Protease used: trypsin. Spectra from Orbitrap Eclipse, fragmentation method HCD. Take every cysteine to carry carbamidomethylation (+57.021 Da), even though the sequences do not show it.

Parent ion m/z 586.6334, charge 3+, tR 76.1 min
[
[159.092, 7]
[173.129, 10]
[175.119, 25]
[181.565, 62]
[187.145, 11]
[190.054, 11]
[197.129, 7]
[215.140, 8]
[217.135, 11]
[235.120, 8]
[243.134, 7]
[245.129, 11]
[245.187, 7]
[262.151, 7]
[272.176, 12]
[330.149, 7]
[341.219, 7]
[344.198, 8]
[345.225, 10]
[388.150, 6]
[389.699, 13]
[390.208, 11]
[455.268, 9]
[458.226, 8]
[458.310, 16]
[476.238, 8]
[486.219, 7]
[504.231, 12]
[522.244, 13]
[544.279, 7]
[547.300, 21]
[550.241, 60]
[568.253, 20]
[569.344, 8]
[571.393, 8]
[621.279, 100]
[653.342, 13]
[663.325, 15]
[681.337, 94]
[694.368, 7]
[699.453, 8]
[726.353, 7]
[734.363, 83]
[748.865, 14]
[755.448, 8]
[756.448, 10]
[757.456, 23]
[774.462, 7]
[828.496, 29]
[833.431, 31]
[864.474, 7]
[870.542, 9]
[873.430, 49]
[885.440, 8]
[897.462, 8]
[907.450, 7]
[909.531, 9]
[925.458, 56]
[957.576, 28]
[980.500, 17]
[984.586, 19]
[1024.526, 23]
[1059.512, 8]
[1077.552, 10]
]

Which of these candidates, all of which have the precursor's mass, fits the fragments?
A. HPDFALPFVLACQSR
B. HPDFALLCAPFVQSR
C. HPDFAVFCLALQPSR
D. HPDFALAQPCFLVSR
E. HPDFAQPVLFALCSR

It's A: HPDFALPFVLACQSR. The b and y ions that match come to 16 for A, 8 for B, 5 for C, 7 for D and 5 for E.

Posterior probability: 0.99
Peak labels:
175.119	y1
262.151	y2
390.208	y3
550.241	y4
621.279	y5
734.363	y6
833.431	y7
980.500	y8
1077.552	y9
235.120	b2
568.253	b5
681.337	b6
389.699	b7++
925.458	b8
1024.526	b9
748.865	b13++
663.325	b6-H2O
907.450	b8-H2O
653.342	a6
897.462	a8
217.135	int PF-CO
245.129	int PF
344.198	int PFV
544.279	int PDFAL